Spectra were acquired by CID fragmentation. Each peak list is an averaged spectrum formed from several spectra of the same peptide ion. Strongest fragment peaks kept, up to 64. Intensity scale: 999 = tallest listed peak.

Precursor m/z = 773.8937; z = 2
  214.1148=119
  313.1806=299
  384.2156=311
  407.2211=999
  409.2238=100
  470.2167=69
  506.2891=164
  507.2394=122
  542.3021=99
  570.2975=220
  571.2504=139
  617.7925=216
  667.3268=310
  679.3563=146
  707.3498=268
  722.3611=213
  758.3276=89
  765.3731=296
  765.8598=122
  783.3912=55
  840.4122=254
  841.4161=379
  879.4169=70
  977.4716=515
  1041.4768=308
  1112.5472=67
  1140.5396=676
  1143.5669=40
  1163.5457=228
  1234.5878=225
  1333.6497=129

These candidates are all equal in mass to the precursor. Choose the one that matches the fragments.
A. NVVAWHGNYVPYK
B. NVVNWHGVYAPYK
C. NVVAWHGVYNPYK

It is A, NVVAWHGNYVPYK. Count of matched b and y ions: 17 for A, 8 for B and 15 for C.

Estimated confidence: confident
Peaks accounted for:
ion	m/z
y3 +PYK	407.2211
y4 +V	506.2891
y6 +NY	783.3912
y7 +G	840.4122
y8 +H	977.4716
y9 +W	1163.5457
y10 +A	1234.5878
y10++	617.7925
y11 +V	1333.6497
y11++	667.3268
b2 +NV	214.1148
b3 +V	313.1806
b4 +A	384.2156
b5 +W	570.2975
b6 +H	707.3498
b9 +GNY	1041.4768
b10 +V	1140.5396
a5	542.3021
a6	679.3563
a10	1112.5472
parent-NH3++	765.3731